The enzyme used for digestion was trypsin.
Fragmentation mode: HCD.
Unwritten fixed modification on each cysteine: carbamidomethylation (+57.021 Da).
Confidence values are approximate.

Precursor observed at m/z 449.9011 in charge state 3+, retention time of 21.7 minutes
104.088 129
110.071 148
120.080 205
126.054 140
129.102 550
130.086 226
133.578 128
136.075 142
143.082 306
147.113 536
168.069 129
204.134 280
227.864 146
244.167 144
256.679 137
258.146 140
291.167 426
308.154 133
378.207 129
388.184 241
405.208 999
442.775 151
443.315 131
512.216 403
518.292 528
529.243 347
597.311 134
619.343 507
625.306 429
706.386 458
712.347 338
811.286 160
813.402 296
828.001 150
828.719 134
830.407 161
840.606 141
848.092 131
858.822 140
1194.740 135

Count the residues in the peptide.
12 residues in total.

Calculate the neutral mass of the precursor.
1346.681 Da, obtained as 3 × (m/z − 1.00728).

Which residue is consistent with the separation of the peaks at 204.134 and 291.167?
The spacing of 87.033 matches serine (S), whose residue mass is 87.032.

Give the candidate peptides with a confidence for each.
(+42.01)-QSRDISTLNSGK (0.99)

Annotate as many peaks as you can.
405.208: y4+ | 129.102: y1-H2O+ | 147.113: y1+ | 518.292: y5+ | 619.343: y6+ | 706.386: y7+ | 625.306: b5-NH3+ | 291.167: y3+ | 512.216: b4-NH3+ | 529.243: b4+ | 143.082: a1+ | 204.134: y2+ | 388.184: y4-NH3+ | 130.086: y1-NH3+ | 830.407: b7+

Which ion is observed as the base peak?
The peak at m/z 405.208 comes from y4+, that is, the last 4 residues (NSGK), charge 1+.

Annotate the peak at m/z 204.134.
The peak at m/z 204.134 is y2+: the last 2 residues (GK), charge 1+.